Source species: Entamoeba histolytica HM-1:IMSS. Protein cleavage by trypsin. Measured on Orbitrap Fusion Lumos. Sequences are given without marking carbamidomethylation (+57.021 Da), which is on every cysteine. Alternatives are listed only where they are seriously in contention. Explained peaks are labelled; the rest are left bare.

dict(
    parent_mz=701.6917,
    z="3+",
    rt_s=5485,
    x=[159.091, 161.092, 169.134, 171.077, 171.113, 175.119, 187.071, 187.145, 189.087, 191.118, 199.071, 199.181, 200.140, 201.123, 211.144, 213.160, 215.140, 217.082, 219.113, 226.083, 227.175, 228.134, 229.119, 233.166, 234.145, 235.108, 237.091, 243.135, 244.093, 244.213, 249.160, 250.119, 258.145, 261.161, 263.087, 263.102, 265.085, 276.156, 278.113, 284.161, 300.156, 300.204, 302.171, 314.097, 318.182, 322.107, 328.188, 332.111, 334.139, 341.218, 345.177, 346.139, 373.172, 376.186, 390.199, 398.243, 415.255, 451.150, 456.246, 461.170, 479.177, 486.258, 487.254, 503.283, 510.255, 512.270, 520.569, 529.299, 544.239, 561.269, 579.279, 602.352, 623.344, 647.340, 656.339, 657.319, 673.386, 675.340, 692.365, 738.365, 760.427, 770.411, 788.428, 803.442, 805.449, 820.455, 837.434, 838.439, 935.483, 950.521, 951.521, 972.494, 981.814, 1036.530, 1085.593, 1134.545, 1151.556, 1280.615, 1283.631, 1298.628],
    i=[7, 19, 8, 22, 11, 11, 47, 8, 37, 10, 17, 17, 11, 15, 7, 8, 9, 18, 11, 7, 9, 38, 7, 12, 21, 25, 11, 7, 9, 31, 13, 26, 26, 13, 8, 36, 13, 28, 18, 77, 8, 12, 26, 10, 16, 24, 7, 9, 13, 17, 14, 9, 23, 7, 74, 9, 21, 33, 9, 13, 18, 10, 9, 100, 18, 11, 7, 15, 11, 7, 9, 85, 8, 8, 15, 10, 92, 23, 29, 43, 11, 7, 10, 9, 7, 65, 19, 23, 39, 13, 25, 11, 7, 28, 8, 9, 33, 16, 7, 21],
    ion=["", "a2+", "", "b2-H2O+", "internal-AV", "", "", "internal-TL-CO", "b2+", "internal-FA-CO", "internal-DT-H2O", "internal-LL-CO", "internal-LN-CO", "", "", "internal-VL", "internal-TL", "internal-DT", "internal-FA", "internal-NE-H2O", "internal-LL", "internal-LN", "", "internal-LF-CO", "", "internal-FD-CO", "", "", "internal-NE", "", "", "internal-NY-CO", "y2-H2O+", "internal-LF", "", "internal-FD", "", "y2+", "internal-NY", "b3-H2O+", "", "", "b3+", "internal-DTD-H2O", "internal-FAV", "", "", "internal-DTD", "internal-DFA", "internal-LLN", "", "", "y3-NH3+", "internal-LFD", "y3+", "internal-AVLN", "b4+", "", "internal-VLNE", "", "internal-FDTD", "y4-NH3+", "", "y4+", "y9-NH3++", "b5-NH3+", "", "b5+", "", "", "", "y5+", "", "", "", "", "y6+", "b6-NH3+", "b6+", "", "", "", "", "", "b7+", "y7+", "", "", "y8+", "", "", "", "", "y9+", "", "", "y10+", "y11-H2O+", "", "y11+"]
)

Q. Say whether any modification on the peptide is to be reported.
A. Modifications to report: none.

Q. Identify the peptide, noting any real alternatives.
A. STLLNYLFDTDFAVLNEK
Confidence: firm, 99%
Lower-ranked matches: nothing close

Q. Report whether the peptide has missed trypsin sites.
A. Count: 0.

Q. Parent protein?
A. Protein SEY1 homolog 1 (EHI_012280, C4LTM1), residues 140 to 157.

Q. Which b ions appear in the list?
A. b2, b3, b4, b5, b6 and b7.